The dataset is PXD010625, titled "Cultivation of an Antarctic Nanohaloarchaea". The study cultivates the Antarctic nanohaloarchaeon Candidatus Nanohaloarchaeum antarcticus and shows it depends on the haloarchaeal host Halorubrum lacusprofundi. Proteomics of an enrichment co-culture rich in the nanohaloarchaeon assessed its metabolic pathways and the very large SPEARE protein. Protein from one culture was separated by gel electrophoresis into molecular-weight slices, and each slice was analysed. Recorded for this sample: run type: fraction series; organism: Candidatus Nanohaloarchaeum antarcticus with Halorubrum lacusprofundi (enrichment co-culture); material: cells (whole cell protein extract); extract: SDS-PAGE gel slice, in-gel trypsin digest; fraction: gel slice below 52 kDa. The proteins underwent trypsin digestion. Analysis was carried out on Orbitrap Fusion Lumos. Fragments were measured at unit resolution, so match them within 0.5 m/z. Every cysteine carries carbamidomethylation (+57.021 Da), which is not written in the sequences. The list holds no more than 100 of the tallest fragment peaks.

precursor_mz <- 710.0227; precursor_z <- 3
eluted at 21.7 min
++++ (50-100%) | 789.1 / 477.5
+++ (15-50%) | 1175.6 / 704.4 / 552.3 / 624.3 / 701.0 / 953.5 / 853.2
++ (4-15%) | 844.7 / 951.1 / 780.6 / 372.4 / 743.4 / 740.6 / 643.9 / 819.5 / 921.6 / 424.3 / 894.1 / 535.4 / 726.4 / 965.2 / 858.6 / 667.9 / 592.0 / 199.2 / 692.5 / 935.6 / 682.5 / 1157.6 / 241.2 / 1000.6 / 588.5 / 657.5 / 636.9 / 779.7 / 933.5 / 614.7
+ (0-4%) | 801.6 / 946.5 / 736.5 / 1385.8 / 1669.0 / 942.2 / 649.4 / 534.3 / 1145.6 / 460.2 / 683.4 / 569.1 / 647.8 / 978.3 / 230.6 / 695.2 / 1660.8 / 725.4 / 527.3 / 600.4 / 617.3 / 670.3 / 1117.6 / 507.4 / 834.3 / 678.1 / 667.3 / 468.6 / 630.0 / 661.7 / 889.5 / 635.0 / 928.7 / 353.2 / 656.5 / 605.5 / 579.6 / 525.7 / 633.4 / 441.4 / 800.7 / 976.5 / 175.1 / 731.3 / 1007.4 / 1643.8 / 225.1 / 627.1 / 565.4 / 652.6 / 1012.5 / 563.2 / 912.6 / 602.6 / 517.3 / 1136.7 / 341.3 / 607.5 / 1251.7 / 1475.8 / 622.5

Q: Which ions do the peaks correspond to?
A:
  175.1 y1
  460.2 y3
  230.6 y3^2
  743.4 y6
  372.4 y6^2
  953.5 y8
  477.5 y8^2
  592.0 y11^2
  656.5 y12^2
  740.6 y14^2
  789.1 y15^2
  853.2 y16^2
  921.6 y17^2
  965.2 y18^2
  643.9 y18^3
  1000.6 y19^2
  424.3 b4
  552.3 b5
  649.4 b6
  946.5 b9
  1175.6 b12
  636.9 b13^2
  1385.8 b14
  725.4 y6-18
  726.4 y6-17
  780.6 y15-17^2
  844.7 y16-17^2
  534.3 b5-18
  704.4 parent-18^3

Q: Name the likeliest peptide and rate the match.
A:
- KASHQPPAEGGDPIPADRER	confident, 99%